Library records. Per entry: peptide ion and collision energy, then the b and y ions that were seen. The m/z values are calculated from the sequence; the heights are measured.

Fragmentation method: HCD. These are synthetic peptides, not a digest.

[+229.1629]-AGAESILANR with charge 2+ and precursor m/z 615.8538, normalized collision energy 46
#1 Mz:175.119, i:60, ion:y1+
#2 Mz:289.162, i:10, ion:y2+
#3 Mz:301.207, i:18, ion:b1+
#4 Mz:358.229, i:15, ion:b2+
#5 Mz:360.199, i:10, ion:y3+
#6 Mz:429.266, i:23, ion:b3+
#7 Mz:473.283, i:10, ion:y4+
#8 Mz:558.308, i:58, ion:b4+
#9 Mz:586.367, i:5, ion:y5+
#10 Mz:645.341, i:100, ion:b5+
#11 Mz:673.399, i:17, ion:y6+
#12 Mz:758.425, i:31, ion:b6+
#13 Mz:802.442, i:3, ion:y7+
#14 Mz:871.509, i:9, ion:b7+
#15 Mz:873.479, i:2, ion:y8+
#16 Mz:930.500, i:8, ion:y9+

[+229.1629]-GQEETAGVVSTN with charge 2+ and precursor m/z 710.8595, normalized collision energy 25
#1 Mz:133.061, i:43, ion:y1+
#2 Mz:234.108, i:55, ion:y2+
#3 Mz:321.140, i:48, ion:y3+
#4 Mz:420.209, i:23, ion:y4+
#5 Mz:519.277, i:2, ion:y5+
#6 Mz:544.293, i:4, ion:b3+
#7 Mz:576.299, i:4, ion:y6+
#8 Mz:647.336, i:2, ion:y7+
#9 Mz:673.335, i:9, ion:b4+
#10 Mz:774.383, i:12, ion:b5+
#11 Mz:845.420, i:29, ion:b6+
#12 Mz:902.442, i:75, ion:b7+
#13 Mz:1001.510, i:100, ion:b8+
#14 Mz:1100.578, i:95, ion:b9+
#15 Mz:1187.611, i:18, ion:b10+

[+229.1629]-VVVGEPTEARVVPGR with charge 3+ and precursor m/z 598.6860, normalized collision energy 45
#1 Mz:175.119, i:84, ion:y1+
#2 Mz:232.140, i:7, ion:y2+
#3 Mz:329.193, i:71, ion:y3+
#4 Mz:329.239, i:100, ion:b1+
#5 Mz:342.219, i:3, ion:y6++
#6 Mz:377.738, i:51, ion:y7++
#7 Mz:428.262, i:16, ion:y4+
#8 Mz:428.307, i:83, ion:b2+
#9 Mz:442.259, i:3, ion:y8++
#10 Mz:492.783, i:2, ion:y9++
#11 Mz:527.330, i:21, ion:y5+
#12 Mz:527.375, i:30, ion:b3+
#13 Mz:541.309, i:43, ion:y10++
#14 Mz:584.397, i:64, ion:b4+
#15 Mz:605.831, i:1, ion:y11++
#16 Mz:634.364, i:19, ion:b10++
#17 Mz:683.431, i:3, ion:y6+
#18 Mz:683.875, i:12, ion:y13++
#19 Mz:713.440, i:75, ion:b5+
#20 Mz:733.410, i:14, ion:y14++
#21 Mz:754.468, i:6, ion:y7+
#22 Mz:810.470, i:4, ion:b14++
#23 Mz:984.559, i:1, ion:y9+
#24 Mz:1040.583, i:6, ion:b8+
#25 Mz:1081.611, i:6, ion:y10+
#26 Mz:1210.654, i:8, ion:y11+
#27 Mz:1267.675, i:4, ion:y12+
#28 Mz:1366.744, i:2, ion:y13+
#29 Mz:1465.812, i:1, ion:y14+

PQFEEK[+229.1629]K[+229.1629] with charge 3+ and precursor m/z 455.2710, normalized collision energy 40
#1 Mz:226.119, i:66, ion:b2+
#2 Mz:367.270, i:34, ion:y2++
#3 Mz:373.187, i:4, ion:b3+
#4 Mz:376.276, i:65, ion:y1+
#5 Mz:431.792, i:49, ion:y3++
#6 Mz:496.313, i:61, ion:y4++
#7 Mz:569.847, i:100, ion:y5++
#8 Mz:633.877, i:26, ion:y6++
#9 Mz:733.534, i:3, ion:y2+
#10 Mz:862.576, i:3, ion:y3+
#11 Mz:991.619, i:4, ion:y4+

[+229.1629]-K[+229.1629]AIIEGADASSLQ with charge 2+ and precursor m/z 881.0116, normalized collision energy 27
#1 Mz:147.076, i:26, ion:y1+
#2 Mz:260.160, i:20, ion:y2+
#3 Mz:347.193, i:6, ion:y3+
#4 Mz:434.225, i:6, ion:y4+
#5 Mz:505.262, i:5, ion:y5+
#6 Mz:535.852, i:2, ion:b6++
#7 Mz:571.371, i:9, ion:b7++
#8 Mz:587.428, i:6, ion:b1+
#9 Mz:628.884, i:77, ion:b8++
#10 Mz:658.465, i:4, ion:b2+
#11 Mz:664.403, i:46, ion:b9++
#12 Mz:707.919, i:72, ion:b10++
#13 Mz:748.347, i:2, ion:y8+
#14 Mz:751.435, i:100, ion:b11++
#15 Mz:771.549, i:11, ion:b3+
#16 Mz:807.977, i:73, ion:b12++
#17 Mz:877.390, i:4, ion:y9+
#18 Mz:884.633, i:12, ion:b4+
#19 Mz:1013.676, i:10, ion:b5+
#20 Mz:1070.697, i:4, ion:b6+
#21 Mz:1141.734, i:6, ion:b7+
#22 Mz:1256.761, i:9, ion:b8+
#23 Mz:1327.799, i:10, ion:b9+
#24 Mz:1414.831, i:9, ion:b10+
#25 Mz:1501.863, i:6, ion:b11+
#26 Mz:1614.947, i:2, ion:b12+

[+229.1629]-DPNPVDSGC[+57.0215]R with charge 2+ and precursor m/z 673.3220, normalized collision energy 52
#1 Mz:175.119, i:42, ion:y1+
#2 Mz:335.150, i:6, ion:y2+
#3 Mz:345.197, i:100, ion:b1+
#4 Mz:442.250, i:12, ion:b2+
#5 Mz:479.203, i:69, ion:y4+
#6 Mz:556.293, i:41, ion:b3+
#7 Mz:594.230, i:6, ion:y5+
#8 Mz:653.346, i:2, ion:b4+
#9 Mz:693.298, i:2, ion:y6+
#10 Mz:790.351, i:5, ion:y7+
#11 Mz:867.441, i:1, ion:b6+
#12 Mz:1001.447, i:8, ion:y9+